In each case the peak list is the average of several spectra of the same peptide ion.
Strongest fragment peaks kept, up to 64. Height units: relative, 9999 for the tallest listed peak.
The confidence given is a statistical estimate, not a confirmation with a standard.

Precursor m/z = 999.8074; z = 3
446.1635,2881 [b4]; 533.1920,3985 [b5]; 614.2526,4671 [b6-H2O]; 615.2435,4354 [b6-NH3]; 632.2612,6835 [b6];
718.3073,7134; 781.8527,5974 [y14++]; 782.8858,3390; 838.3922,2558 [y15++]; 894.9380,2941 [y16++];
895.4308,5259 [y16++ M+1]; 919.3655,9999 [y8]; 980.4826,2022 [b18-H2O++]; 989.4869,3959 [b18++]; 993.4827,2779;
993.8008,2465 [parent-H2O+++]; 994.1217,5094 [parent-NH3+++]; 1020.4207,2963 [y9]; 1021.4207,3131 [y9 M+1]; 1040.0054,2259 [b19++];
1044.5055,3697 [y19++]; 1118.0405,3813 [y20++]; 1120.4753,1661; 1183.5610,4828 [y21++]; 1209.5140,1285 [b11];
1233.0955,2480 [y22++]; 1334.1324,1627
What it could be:
#1 MAENSVMFEGILLKPSMVTPGAEC[Carbamidomethyl]EEK, probability 0.90
Modified residues: carbamidomethylation on C24; Theoretical neutral mass: 2996.4003 Da; Share of listed intensity explained: 84%; Bonds covered: 10 of 26; Residues whose order the peaks leave open: M1-N4, E9-I11, K14-V18, P20-K27

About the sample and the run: The biological source of the sample is Zea mays. Fragmentation: CID.